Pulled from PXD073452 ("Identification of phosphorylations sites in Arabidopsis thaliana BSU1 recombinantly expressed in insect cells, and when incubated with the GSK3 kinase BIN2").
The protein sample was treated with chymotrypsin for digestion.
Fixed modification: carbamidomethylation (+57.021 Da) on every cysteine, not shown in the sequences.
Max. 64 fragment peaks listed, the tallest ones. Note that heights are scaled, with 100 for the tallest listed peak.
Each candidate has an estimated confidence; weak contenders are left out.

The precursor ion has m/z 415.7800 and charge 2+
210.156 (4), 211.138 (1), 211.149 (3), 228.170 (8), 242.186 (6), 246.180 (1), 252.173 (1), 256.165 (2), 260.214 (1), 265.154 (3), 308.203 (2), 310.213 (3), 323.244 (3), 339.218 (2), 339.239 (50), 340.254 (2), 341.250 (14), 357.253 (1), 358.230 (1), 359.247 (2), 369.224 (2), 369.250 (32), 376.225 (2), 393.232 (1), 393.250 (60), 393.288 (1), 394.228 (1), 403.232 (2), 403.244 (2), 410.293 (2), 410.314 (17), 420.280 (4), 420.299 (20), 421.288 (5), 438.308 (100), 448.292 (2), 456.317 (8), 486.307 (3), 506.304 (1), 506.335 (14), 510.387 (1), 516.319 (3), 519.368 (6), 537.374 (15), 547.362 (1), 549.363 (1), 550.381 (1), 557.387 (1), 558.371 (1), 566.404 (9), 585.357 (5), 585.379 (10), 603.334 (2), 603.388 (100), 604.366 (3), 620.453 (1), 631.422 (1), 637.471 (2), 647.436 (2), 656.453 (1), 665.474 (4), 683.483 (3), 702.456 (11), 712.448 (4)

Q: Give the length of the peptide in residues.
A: 7 residues in total.

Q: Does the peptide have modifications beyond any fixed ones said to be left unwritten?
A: No, there is none to report.

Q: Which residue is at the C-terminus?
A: Phenylalanine, symbol F.

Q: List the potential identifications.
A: KVPIKVF - very high

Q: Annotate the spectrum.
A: 228.17 b2 | 242.19 internal-IK | 265.15 y2 | 310.21 internal-VPI | 339.24 internal-PIK | 376.23 y3-NH3 | 393.25 y3 | 410.31 a4 | 420.30 b4-H2O | 438.31 b4 | 506.34 y4 | 566.40 b5 | 603.39 y5 | 665.47 b6 | 702.46 y6

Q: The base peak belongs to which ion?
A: Identity of m/z 438.308: b4 - the first 4 residues (KVPI), charge 1+.

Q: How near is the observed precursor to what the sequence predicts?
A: With a calculated m/z of 415.7786, the error comes to +3.5 ppm.

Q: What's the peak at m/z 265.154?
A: The ion y2 accounts for m/z 265.154: the last 2 residues (VF), charge 1+.

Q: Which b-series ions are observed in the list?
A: b2, b4, b5 and b6.